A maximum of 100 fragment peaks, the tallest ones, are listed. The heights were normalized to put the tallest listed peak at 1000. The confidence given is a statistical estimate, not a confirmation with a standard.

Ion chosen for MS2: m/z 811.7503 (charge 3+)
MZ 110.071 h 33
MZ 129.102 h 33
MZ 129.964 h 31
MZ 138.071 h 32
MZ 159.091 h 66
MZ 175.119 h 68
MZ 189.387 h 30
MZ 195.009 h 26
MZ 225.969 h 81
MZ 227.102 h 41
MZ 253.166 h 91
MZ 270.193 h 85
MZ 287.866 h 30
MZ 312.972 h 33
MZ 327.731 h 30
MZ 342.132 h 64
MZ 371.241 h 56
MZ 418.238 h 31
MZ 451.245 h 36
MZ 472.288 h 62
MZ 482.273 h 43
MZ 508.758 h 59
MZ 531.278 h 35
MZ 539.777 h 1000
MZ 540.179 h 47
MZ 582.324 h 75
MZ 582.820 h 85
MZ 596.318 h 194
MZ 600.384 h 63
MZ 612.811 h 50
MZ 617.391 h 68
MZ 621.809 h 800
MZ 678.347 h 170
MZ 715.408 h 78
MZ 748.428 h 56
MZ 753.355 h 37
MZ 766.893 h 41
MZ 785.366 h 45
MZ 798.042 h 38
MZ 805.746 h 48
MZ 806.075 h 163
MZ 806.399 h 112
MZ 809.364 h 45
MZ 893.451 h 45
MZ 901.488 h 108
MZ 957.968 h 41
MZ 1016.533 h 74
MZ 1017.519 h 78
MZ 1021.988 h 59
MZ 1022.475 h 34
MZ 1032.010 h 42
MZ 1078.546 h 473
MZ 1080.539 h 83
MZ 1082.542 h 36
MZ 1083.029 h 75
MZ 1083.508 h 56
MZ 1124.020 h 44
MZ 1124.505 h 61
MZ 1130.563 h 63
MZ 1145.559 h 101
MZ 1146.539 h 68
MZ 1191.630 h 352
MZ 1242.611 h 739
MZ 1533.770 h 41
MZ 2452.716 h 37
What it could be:
1. LRPHLMSQDIPEDWDKTPVR, probability 0.99
Mass error: +0.8 ppm; Residues whose order the peaks leave open: L1-R2, P3-L5, Q8-D9
Interpreted peaks: 539.777 b9^2+, 621.809 y10^2+, 1242.611 y10, 1078.546 b9, 1191.630 b10, 596.318 b10^2+, 678.347 y11^2+, 806.075 precursor-NH3^3+, 901.488 y7, 1145.559 y9, 253.166 b2-NH3, 270.193 b2, 1080.539 b18^2+, 715.408 y6, 175.119 y1, 617.391 b5, 159.091 W immonium, 342.132 int. PED, 600.384 y5, 472.288 y4, 508.758 y8^2+, 748.428 b6, 371.241 y3, 612.811 y10-H2O^2+, 805.746 precursor-H2O^3+, 1032.010 b17^2+, 766.893 b13^2+, 227.102 int. PE, 1082.542 y18^2+, 451.245 y7^2+, 110.071 H immonium, 418.238 b7^2+

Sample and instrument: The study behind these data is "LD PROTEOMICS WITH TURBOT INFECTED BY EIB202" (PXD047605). Sample from Scophthalmus maximus. Sample details: material: liver lipid droplets; time: 48 hours post-injection; treatment: PBS injection (control). Digestion protease: trypsin. Acquisition: HCD on Q Exactive HF.